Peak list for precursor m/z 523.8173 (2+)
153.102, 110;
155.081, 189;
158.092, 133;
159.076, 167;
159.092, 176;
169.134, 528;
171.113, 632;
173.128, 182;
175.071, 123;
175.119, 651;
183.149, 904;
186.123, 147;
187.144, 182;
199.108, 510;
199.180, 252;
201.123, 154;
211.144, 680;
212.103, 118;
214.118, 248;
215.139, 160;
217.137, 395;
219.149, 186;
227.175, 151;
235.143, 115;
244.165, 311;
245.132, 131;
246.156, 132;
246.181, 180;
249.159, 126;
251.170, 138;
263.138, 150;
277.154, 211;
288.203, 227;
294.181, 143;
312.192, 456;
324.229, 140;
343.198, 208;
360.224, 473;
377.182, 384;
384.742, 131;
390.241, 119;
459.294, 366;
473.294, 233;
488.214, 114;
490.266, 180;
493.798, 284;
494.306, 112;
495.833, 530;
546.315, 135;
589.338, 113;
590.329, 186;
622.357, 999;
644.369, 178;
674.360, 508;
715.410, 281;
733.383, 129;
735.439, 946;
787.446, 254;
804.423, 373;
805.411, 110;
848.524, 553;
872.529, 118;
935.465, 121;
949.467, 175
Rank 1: TPLIYVNVK (99%)
Molecular formula: C50H83N11O13; Precursor mass error: +2.7 ppm; Matched intensity: 37%; Bonds covered: 7 of 8; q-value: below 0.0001; Protein match: Carbon monoxide dehydrogenase, large subunit (coxL-1, Q5LT95); Residues: 351-359; Protein's organism: Ruegeria pomeroyi; Precursor neutral mass: 1045.620 Da
Fragment annotation:
mz,ion
171.113,a2
199.108,b2
246.181,y2
294.181,b3-H2O
312.192,b3
324.229,internal PLI
343.198,y3-NH3
360.224,y3
377.182,internal YVN
390.241,internal LIY
459.294,y4
473.294,y8^2+
490.266,internal IYVN
622.357,y5
735.439,y6
848.524,y7

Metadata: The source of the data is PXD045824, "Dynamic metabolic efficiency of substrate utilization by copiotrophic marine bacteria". Organisms in this study: Alteromonas macleodii and Ruegeria pomeroyi DSS-3. Sample conditions: strain: DSS-3; material: cells; medium: glucose + acetate. Protease: trypsin. The spectra were recorded on Orbitrap Fusion.